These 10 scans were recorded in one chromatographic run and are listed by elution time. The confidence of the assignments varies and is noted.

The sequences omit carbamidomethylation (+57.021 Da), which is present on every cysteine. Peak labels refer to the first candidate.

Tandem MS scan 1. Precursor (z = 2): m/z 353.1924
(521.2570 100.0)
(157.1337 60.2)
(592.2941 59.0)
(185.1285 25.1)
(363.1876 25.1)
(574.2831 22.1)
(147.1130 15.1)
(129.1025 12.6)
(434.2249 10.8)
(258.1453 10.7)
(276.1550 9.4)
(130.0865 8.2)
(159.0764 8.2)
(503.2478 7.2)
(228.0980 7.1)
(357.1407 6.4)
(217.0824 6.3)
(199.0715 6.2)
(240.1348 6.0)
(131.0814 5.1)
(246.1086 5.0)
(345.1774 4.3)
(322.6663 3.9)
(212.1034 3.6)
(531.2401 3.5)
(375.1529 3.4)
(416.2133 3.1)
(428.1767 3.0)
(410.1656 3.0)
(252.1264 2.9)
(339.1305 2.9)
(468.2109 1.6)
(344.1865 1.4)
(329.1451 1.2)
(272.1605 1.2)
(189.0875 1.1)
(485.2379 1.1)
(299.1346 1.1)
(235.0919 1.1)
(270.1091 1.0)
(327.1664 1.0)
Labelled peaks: 129.1025 is y1-H2O+ | 130.0865 is y1-NH3+ | 131.0814 is int AS-CO | 147.1130 is y1+ | 157.1337 is a2+ | 159.0764 is int AS | 185.1285 is b2+ | 189.0875 is int SE-CO | 199.0715 is int SE-H2O | 217.0824 is int SE | 228.0980 is int SAS-H2O | 246.1086 is int SAS | 252.1264 is y5-H2O++ | 258.1453 is y2-H2O+ | 272.1605 is b3+ | 276.1550 is y2+ | 344.1865 is prec-H2O++ | 345.1774 is y3-H2O+ | 363.1876 is y3+ | 375.1529 is int SASE | 416.2133 is y4-H2O+ | 434.2249 is y4+ | 503.2478 is y5-H2O+ | 521.2570 is y5+ | 574.2831 is y6-H2O+ | 592.2941 is y6+
Candidate sequences:
* LASASEK	confident
Modified residues: none | Formula: C29H52N8O12 | Theoretical neutral mass: 704.3705 Da | Share of listed intensity explained: 91% | Backbone bonds with an ion: 6 of 6 | Species: Homo sapiens | Order not shown by the fragments: none

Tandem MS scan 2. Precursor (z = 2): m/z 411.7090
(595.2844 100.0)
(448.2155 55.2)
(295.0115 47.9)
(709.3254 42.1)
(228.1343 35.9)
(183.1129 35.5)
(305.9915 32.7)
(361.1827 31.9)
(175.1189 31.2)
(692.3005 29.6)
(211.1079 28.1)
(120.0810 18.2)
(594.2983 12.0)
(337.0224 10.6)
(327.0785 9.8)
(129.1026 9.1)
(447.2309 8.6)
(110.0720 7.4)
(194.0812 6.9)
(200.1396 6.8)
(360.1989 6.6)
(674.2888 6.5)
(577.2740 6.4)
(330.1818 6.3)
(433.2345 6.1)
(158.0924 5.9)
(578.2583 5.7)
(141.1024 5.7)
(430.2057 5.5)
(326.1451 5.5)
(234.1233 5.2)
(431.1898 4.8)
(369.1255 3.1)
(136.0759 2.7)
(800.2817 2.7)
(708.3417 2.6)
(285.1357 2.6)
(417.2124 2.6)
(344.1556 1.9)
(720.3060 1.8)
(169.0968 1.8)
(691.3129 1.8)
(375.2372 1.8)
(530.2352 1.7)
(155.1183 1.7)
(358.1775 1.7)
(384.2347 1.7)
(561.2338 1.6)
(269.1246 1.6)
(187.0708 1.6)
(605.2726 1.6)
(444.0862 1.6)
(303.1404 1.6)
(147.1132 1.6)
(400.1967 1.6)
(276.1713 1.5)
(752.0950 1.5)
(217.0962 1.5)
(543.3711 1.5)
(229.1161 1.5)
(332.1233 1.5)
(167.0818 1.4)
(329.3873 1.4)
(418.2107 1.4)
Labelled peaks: 120.0810 is immonium F | 158.0924 is y1-NH3+ | 175.1189 is y1+ | 187.0708 is int GQ(+0.98) | 200.1396 is a2+ | 211.1079 is b2-NH3+ | 228.1343 is b2+ | 344.1556 is y3-NH3+ | 358.1775 is b3-NH3+ | 361.1827 is y3+ | 430.2057 is y4-H2O+ | 431.1898 is y4-NH3+ | 448.2155 is y4+ | 577.2740 is y5-H2O+ | 578.2583 is y5-NH3+ | 595.2844 is y5+ | 691.3129 is y6-H2O+ | 692.3005 is y6-NH3+ | 709.3254 is y6+
Candidate sequences:
* LNFSGQ(+0.98)R	confident
Modified residues: deamidation on Q6 | Formula: C35H55N11O12 | Theoretical neutral mass: 821.4032 Da | Share of listed intensity explained: 60% | Backbone bonds with an ion: 5 of 6 | Species: Homo sapiens | Order not shown by the fragments: G5-Q6

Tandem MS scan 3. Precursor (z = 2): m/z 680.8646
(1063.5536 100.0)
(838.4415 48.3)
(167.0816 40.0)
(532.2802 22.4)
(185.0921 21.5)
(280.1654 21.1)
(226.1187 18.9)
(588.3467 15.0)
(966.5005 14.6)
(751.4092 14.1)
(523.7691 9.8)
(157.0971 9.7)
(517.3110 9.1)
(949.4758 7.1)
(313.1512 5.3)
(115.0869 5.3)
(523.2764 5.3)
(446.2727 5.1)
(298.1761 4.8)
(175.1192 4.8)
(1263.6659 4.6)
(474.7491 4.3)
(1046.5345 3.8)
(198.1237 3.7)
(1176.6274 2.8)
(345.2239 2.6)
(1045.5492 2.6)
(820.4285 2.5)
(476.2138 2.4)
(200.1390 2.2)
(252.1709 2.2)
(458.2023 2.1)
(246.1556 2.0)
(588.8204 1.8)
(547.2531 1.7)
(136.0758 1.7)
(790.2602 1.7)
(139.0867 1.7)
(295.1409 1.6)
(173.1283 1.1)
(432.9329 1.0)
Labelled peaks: 136.0758 is immonium Y | 157.0971 is a2+ | 167.0816 is b2-H2O+ | 175.1192 is y1+ | 185.0921 is b2+ | 198.1237 is int PQ-CO | 226.1187 is int PQ | 246.1556 is y2+ | 280.1654 is b3-H2O+ | 295.1409 is int PQS-H2O | 298.1761 is b3+ | 313.1512 is int PQS | 345.2239 is y3+ | 446.2727 is y4+ | 474.7491 is y9-H2O++ | 476.2138 is int PQSY | 517.3110 is y5+ | 523.2764 is y10-H2O++ | 523.7691 is y10-NH3++ | 532.2802 is y10++ | 547.2531 is int PQSYA | 588.3467 is y6+ | 588.8204 is y11++ | 751.4092 is y7+ | 820.4285 is y8-H2O+ | 838.4415 is y8+ | 949.4758 is y9-NH3+ | 966.5005 is y9+ | 1045.5492 is y10-H2O+ | 1046.5345 is y10-NH3+ | 1063.5536 is y10+ | 1176.6274 is y11+ | 1263.6659 is y12+
Candidate sequences:
* PSLPQSYAATVAR	confident
Modified residues: none | Formula: C60H97N17O19 | Theoretical neutral mass: 1359.7147 Da | Share of listed intensity explained: 96% | Backbone bonds with an ion: 12 of 12 | Species: Homo sapiens | Order not shown by the fragments: none

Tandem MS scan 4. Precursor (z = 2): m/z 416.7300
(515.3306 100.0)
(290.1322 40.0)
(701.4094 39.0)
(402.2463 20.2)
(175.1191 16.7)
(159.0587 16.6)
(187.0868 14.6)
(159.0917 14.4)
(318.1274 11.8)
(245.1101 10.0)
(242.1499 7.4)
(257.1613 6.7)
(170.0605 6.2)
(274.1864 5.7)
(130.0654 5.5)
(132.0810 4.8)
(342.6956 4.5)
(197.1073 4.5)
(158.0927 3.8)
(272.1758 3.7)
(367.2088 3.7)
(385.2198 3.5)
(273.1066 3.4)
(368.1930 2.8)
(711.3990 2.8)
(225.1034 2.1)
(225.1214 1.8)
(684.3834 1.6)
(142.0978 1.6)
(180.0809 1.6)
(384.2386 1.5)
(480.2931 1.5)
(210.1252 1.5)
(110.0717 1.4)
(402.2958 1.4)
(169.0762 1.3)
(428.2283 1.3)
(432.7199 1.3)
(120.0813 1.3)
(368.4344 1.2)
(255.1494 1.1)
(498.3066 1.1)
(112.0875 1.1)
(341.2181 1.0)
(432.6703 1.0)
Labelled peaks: 112.0875 is immonium R-NH3 | 158.0927 is y1-NH3+ | 159.0917 is immonium W | 175.1191 is y1+ | 242.1499 is int IQ | 257.1613 is y2-NH3+ | 274.1864 is y2+ | 290.1322 is a2+ | 318.1274 is b2+ | 341.2181 is int IQV | 342.6956 is y5-NH3++ | 384.2386 is y3-H2O+ | 385.2198 is y3-NH3+ | 402.2463 is y3+ | 428.2283 is int WIQ | 498.3066 is y4-NH3+ | 515.3306 is y4+ | 684.3834 is y5-NH3+ | 701.4094 is y5+
Candidate sequences:
* MWIQVR	confident
Modified residues: none | Formula: C38H61N11O8S | Theoretical neutral mass: 831.4425 Da | Share of listed intensity explained: 74% | Backbone bonds with an ion: 5 of 5 | Order not shown by the fragments: none

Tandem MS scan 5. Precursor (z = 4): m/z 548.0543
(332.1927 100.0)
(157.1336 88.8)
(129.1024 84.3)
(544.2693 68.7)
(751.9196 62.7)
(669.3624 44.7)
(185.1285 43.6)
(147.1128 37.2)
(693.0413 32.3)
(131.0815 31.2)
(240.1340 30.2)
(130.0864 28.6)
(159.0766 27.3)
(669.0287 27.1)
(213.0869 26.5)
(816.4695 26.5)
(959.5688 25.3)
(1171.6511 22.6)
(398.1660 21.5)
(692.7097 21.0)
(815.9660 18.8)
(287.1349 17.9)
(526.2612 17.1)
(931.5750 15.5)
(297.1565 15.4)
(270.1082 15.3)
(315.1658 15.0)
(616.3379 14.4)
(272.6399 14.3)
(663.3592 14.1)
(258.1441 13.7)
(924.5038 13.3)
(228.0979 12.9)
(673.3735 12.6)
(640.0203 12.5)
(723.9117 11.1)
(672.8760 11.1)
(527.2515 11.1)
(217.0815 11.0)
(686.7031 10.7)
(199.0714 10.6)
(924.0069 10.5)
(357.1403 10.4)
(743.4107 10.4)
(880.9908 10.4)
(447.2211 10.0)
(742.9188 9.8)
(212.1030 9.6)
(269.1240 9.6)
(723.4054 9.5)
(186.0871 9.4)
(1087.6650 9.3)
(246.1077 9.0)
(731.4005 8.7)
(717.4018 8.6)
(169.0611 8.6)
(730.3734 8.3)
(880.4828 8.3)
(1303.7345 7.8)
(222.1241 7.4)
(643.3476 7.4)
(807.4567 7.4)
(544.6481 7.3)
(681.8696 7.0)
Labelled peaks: 129.1024 is y1-H2O+ | 130.0864 is y1-NH3+ | 131.0815 is int AS-CO | 147.1128 is y1+ | 157.1336 is a2+ | 159.0766 is int AS | 185.1285 is b2+ | 186.0871 is int GQ | 199.0714 is int SE-H2O | 213.0869 is int PD | 217.0815 is int SE | 228.0979 is int SAS-H2O | 246.1077 is int SAS | 258.1441 is y2-NH3+ | 270.1082 is int PDG | 272.6399 is y5++ | 315.1658 is y3-NH3+ | 332.1927 is y3+ | 398.1660 is int PDGQ | 447.2211 is y4+ | 526.2612 is y5-H2O+ | 527.2515 is y5-NH3+ | 544.2693 is y5+ | 616.3379 is y17+++ | 640.0203 is y18+++ | 643.3476 is y6+ | 669.0287 is y19+++ | 669.3624 is b7-H2O+ | 672.8760 is y12++ | 673.3735 is y12++ iso1 | 692.7097 is y20+++ | 693.0413 is y20+++ iso1 | 723.4054 is y13++ | 723.9117 is y13++ iso1 | 730.3734 is y7+ | 742.9188 is y14-H2O++ | 743.4107 is y14-NH3++ | 751.9196 is y14++ | 807.4567 is y15-NH3++ | 815.9660 is y15++ | 816.4695 is y15++ iso1 | 880.4828 is y16++ | 880.9908 is y16++ iso1 | 924.0069 is y17++ | 924.5038 is y17++ iso1
Candidate sequences:
* LASASEKGTVIRVFSVPDGQK	confident
Modified residues: none | Formula: C96H161N27O31 | Theoretical neutral mass: 2188.1852 Da | Share of listed intensity explained: 82% | Backbone bonds with an ion: 15 of 20 | Species: Homo sapiens | Order not shown by the fragments: V10-F14, G19-Q20

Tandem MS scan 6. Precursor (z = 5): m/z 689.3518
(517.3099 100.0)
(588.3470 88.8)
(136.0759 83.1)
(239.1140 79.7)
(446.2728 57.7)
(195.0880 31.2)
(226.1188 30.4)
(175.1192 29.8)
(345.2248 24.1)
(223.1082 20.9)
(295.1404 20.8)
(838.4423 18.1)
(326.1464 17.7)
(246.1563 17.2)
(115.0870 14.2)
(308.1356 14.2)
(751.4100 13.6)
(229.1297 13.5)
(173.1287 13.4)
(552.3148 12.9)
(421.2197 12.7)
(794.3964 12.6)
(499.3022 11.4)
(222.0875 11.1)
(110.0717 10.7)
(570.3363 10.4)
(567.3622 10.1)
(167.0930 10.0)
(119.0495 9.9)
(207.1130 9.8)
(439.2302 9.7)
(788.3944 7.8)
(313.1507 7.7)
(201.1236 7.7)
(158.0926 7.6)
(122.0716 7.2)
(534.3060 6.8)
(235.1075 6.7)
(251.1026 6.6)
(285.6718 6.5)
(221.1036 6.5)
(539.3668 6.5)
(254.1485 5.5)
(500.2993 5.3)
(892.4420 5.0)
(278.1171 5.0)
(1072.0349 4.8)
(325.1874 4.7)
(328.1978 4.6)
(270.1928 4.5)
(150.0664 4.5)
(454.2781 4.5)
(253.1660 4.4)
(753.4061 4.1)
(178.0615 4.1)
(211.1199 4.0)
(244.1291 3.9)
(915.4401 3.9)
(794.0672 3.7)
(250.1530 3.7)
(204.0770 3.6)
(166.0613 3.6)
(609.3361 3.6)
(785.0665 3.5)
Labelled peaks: 110.0717 is immonium H | 136.0759 is immonium Y | 158.0926 is y1-NH3+ | 173.1287 is int SL-CO | 175.1192 is y1+ | 201.1236 is int SL | 207.1130 is int YA-CO | 211.1199 is a2+ | 221.1036 is b2-H2O+ | 223.1082 is int SY-CO | 226.1188 is int PQ | 229.1297 is y2-NH3+ | 235.1075 is int YA | 239.1140 is b2+ | 244.1291 is int AAT | 246.1563 is y2+ | 250.1530 is y5-H2O++ | 251.1026 is int SY | 270.1928 is int LR | 285.6718 is y6-H2O++ | 295.1404 is int PQS-H2O | 308.1356 is b3-H2O+ | 313.1507 is int PQS | 326.1464 is b3+ | 328.1978 is y3-NH3+ | 345.2248 is y3+ | 421.2197 is b4-H2O+ | 439.2302 is b4+ | 446.2728 is y4+ | 454.2781 is int LRPS | 499.3022 is y5-H2O+ | 517.3099 is y5+ | 534.3060 is b5-H2O+ | 552.3148 is b5+ | 570.3363 is y6-H2O+ | 588.3470 is y6+ | 609.3361 is b6+ | 751.4100 is y7+ | 794.0672 is b22+++ | 838.4423 is y8+
Candidate sequences:
* THSLLGSGTTEENKENDLRPSLPQSYAATVAR	fairly confident
Modified residues: none | Formula: C145H236N44O53 | Theoretical neutral mass: 3441.7124 Da | Share of listed intensity explained: 82% | Backbone bonds with an ion: 14 of 31 | Species: Homo sapiens | Order not shown by the fragments: T1-H2, S7-L22, P23-Q24

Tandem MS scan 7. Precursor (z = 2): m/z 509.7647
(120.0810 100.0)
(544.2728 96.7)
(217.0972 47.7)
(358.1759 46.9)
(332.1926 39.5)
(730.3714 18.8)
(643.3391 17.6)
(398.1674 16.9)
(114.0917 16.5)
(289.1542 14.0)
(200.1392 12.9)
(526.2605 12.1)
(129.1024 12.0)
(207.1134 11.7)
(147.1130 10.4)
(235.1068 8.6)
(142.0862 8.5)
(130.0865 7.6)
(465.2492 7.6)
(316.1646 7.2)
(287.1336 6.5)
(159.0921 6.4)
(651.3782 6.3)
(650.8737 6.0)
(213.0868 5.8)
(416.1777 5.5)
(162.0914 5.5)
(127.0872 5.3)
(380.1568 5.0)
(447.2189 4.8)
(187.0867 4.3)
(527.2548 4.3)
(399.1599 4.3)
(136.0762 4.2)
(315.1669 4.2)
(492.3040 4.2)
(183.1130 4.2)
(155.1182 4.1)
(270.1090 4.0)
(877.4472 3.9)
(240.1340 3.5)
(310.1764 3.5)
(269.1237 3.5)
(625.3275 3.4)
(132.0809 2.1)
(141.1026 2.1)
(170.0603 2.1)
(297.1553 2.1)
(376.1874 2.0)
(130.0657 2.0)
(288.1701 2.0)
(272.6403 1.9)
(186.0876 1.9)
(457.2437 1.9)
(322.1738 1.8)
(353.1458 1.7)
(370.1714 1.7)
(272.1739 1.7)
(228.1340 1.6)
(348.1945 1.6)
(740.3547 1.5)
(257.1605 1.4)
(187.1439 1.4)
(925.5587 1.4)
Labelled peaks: 114.0917 is a1+ | 120.0810 is immonium F | 129.1024 is y1-H2O+ | 130.0865 is y1-NH3+ | 142.0862 is b1+ | 147.1130 is y1+ | 186.0876 is int GQ | 207.1134 is int FS-CO | 213.0868 is int PD | 217.0972 is int FS-H2O | 235.1068 is int FS | 257.1605 is y2-H2O+ | 270.1090 is int PDG | 272.6403 is y5++ | 289.1542 is b2+ | 315.1669 is y3-NH3+ | 322.1738 is y6++ | 332.1926 is y3+ | 348.1945 is a3+ | 358.1759 is b3-H2O+ | 376.1874 is b3+ | 398.1674 is int PDGQ | 447.2189 is y4+ | 457.2437 is b4-H2O+ | 526.2605 is y5-H2O+ | 544.2728 is y5+ | 625.3275 is y6-H2O+ | 643.3391 is y6+ | 730.3714 is y7+ | 877.4472 is y8+
Candidate sequences:
* (+42.01)-VFSVPDGQK	confident
Modified residues: acetylation on the N-terminus | Formula: C46H71N11O15 | Theoretical neutral mass: 1017.5131 Da | Share of listed intensity explained: 79% | Backbone bonds with an ion: 7 of 8 | Species: Homo sapiens | Order not shown by the fragments: G7-Q8

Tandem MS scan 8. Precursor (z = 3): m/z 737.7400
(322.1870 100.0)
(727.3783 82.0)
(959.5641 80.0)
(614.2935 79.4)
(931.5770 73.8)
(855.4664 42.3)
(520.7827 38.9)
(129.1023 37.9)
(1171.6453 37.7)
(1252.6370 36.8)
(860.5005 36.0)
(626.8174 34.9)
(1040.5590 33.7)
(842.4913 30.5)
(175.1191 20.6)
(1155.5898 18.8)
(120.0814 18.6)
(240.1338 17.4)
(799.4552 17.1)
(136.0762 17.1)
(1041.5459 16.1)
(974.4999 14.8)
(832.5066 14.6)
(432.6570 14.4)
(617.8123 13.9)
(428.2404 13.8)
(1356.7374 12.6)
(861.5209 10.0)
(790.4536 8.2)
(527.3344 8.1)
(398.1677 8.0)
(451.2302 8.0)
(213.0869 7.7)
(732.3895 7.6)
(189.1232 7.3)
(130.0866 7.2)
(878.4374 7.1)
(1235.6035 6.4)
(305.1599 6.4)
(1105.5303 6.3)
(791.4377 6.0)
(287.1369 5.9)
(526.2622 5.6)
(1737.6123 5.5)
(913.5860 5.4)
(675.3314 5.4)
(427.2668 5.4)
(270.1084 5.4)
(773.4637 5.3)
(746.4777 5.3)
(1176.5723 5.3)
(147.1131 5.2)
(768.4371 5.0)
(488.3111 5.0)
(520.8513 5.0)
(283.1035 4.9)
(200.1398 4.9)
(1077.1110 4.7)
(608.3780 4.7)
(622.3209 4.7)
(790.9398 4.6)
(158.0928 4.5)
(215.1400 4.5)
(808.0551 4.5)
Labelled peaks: 120.0814 is immonium F | 136.0762 is immonium Y | 158.0928 is y1-NH3+ | 175.1191 is y1+ | 213.0869 is int PD | 240.1338 is b3-H2O+ | 270.1084 is int PDG | 305.1599 is y2-NH3+ | 322.1870 is y2+ | 398.1677 is int PDGQ | 427.2668 is int GQKL | 428.2404 is y6++ | 451.2302 is y3+ | 520.7827 is y8++ | 526.2622 is int PDGQK | 527.3344 is b5+ | 608.3780 is b6-H2O+ | 614.2935 is y4+ | 617.8123 is y10-H2O++ | 626.8174 is y10++ | 727.3783 is y5+ | 773.4637 is b7+ | 790.4536 is b15-H2O++ | 790.9398 is b15-NH3++ | 791.4377 is b15-NH3++ iso1 | 799.4552 is b15++ | 832.5066 is a8+ | 842.4913 is b8-H2O+ | 855.4664 is y6+ | 860.5005 is b8+ | 931.5770 is a9+ | 959.5641 is b9+ | 1040.5590 is y8+ | 1155.5898 is y9+ | 1171.6453 is b11+ | 1235.6035 is y10-NH3+ | 1252.6370 is y10+ | 1356.7374 is b13+
Candidate sequences:
* GTVIRVFSVPDGQKLYEFR	confident
Modified residues: none | Formula: C102H159N27O28 | Theoretical neutral mass: 2210.1848 Da | Share of listed intensity explained: 82% | Backbone bonds with an ion: 12 of 18 | Species: Homo sapiens | Order not shown by the fragments: G1-R5, V6-F7, G12-Q13

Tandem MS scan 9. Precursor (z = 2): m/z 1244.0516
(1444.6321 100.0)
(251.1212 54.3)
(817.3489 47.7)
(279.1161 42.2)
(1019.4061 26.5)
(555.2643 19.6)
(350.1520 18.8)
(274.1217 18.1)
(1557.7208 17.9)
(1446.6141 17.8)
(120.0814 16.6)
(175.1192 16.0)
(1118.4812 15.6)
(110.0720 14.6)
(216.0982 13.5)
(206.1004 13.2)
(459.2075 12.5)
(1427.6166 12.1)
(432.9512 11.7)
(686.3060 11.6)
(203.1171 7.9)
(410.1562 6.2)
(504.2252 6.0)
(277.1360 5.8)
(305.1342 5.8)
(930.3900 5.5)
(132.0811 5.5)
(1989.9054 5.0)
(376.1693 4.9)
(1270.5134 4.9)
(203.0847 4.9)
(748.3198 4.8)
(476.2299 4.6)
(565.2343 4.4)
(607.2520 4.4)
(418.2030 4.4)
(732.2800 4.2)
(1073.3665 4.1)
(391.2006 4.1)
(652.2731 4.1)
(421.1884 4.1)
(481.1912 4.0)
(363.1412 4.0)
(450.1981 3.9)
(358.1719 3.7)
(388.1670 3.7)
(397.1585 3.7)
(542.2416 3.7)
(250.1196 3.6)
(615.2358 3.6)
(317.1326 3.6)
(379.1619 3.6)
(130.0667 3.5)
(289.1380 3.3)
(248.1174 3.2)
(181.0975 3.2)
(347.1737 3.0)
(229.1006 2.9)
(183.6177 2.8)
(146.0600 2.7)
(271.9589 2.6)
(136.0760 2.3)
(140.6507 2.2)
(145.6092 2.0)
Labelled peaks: 110.0720 is immonium H | 120.0814 is immonium F | 136.0760 is immonium Y | 175.1192 is y1+ | 203.0847 is int MA | 216.0982 is int TN | 251.1212 is a2+ | 274.1217 is int MAA | 279.1161 is b2+ | 350.1520 is int FMA | 358.1719 is int AATN | 379.1619 is int TNY | 391.2006 is int NYL | 410.1562 is b3+ | 418.2030 is y3+ | 421.1884 is int FMAA | 450.1981 is int ATNY | 481.1912 is b4+ | 555.2643 is y4+ | 686.3060 is y5+ | 817.3489 is y6+ | 930.3900 is b8+ | 1019.4061 is y8+ | 1118.4812 is y9+ | 1427.6166 is y12-NH3+ | 1444.6321 is y12+ | 1557.7208 is y13+ | 1989.9054 is y17-NH3+
Candidate sequences:
* MFMAATNYLPTQVSDMMHQDR	confident
Modified residues: none | Formula: C105H163N29O33S4 | Theoretical neutral mass: 2486.0851 Da | Share of listed intensity explained: 73% | Backbone bonds with an ion: 12 of 20 | Species: Homo sapiens | Order not shown by the fragments: M1-F2, A5-Y8, P10-Q12, S14-D15, Q19-D20

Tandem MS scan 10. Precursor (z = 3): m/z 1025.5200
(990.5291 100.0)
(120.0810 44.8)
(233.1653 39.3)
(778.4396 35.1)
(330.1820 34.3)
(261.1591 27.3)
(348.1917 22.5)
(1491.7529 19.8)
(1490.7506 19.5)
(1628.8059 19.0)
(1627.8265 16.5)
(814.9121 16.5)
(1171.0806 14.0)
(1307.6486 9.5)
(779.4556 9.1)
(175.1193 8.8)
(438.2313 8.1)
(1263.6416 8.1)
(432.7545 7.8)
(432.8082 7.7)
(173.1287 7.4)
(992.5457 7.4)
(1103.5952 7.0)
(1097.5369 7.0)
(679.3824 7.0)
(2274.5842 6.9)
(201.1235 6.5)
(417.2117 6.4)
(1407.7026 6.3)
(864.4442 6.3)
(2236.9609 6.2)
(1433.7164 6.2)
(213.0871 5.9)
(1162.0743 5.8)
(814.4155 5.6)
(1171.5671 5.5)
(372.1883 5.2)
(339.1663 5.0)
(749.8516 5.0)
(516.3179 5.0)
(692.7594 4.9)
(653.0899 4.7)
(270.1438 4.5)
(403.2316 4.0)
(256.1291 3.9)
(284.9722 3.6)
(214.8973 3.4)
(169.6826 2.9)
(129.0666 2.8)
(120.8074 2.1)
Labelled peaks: 120.0810 is immonium F | 173.1287 is int SL-CO | 175.1193 is y1+ | 201.1235 is int SL | 213.0871 is int PD | 233.1653 is a2+ | 261.1591 is b2+ | 330.1820 is b3-H2O+ | 348.1917 is b3+ | 403.2316 is y3+ | 438.2313 is y7-H2O++ | 516.3179 is y4+ | 679.3824 is y5+ | 778.4396 is y6+ | 814.4155 is y14++ | 990.5291 is y8+ | 1097.5369 is y19-H2O++ | 1103.5952 is y9+ | 1162.0743 is y20-H2O++ | 1171.0806 is y20++ | 1307.6486 is y23++ | 1407.7026 is y25++ | 1433.7164 is y12+ | 1490.7506 is y13+ | 1491.7529 is y13+ iso1 | 1627.8265 is y14+
Candidate sequences:
* LFSLSSVEQLDQ(+0.98)VHGSNEIPDVYIVER	doubtful
* LFSLSSVEQLDQVHGSN(+0.98)EIPDVYIVER	doubtful
* LFSLSSVEQ(+0.98)LDQVHGSNEIPDVYIVER	doubtful
* LFSLSSVEQLDQVHGSNEIPDVYIVER isolated at M+1	doubtful
Species: Homo sapiens

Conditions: Derived from Homo sapiens. Protein cleavage by trypsin. Fragmented using HCD.